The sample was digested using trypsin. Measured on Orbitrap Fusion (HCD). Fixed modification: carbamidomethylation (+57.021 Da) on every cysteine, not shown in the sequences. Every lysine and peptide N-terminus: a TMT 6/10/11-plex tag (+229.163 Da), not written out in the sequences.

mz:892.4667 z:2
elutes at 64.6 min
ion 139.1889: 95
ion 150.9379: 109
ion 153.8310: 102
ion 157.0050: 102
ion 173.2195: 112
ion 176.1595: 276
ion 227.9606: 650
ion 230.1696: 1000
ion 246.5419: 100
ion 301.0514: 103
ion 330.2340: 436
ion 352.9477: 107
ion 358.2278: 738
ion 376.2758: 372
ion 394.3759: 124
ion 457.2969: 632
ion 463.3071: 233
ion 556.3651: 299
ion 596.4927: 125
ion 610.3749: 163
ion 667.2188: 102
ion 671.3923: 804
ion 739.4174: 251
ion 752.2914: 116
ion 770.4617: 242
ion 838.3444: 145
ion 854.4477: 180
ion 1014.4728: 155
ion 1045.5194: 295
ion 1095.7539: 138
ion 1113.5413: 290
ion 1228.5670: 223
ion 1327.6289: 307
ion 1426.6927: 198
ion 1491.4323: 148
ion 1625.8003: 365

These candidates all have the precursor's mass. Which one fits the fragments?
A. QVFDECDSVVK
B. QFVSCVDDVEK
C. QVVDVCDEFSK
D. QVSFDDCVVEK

Option: C; peptide: QVVDVCDEFSK. In terms of matched b and y ions, the counts are 5 for A, 3 for B, 16 for C and 5 for D.

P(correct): 99%
What each peak is: 230.1696 is cleaved tag, 330.2340 is a1+, 358.2278 is b1+, 376.2758 is y1+, 457.2969 is b2+, 463.3071 is y2+, 556.3651 is b3+, 610.3749 is y3+, 671.3923 is b4+, 739.4174 is y4+, 770.4617 is b5+, 854.4477 is y5+, 1014.4728 is y6+, 1045.5194 is b7+, 1113.5413 is y7+, 1228.5670 is y8+, 1327.6289 is y9+, 1426.6927 is y10+